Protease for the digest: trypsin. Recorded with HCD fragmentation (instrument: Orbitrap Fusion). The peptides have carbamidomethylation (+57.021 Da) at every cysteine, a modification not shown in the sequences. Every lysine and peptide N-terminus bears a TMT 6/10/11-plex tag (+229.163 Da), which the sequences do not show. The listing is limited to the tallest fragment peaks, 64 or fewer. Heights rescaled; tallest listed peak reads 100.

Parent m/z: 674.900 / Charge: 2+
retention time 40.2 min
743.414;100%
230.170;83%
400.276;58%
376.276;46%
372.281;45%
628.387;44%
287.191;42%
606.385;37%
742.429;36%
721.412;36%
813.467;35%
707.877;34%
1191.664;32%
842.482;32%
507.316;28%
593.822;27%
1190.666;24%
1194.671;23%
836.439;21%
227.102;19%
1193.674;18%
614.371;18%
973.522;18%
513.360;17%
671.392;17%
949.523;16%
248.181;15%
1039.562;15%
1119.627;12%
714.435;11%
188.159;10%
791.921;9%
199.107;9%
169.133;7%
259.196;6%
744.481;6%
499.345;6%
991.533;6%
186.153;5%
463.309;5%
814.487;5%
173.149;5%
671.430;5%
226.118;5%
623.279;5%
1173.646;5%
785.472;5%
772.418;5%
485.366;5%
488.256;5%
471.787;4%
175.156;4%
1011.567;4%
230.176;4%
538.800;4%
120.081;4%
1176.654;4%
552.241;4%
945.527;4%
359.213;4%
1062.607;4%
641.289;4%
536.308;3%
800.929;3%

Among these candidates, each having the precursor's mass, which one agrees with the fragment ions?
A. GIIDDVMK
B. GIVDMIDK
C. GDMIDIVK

A fits best. Matched b and y ion counts: 14 for A, 8 for B and 4 for C.

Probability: 99%
Assignments:
376.276,y1+
507.316,y2+
606.385,y3+
721.412,y4+
836.439,y5+
949.523,y6+
1062.607,y7+
287.191,b1+
400.276,b2+
513.360,b3+
628.387,b4+
743.414,b5+
842.482,b6+
973.522,b7+
259.196,a1+
372.281,a2+
485.366,a3+
814.487,a6+
945.527,a7+
230.170,tag ion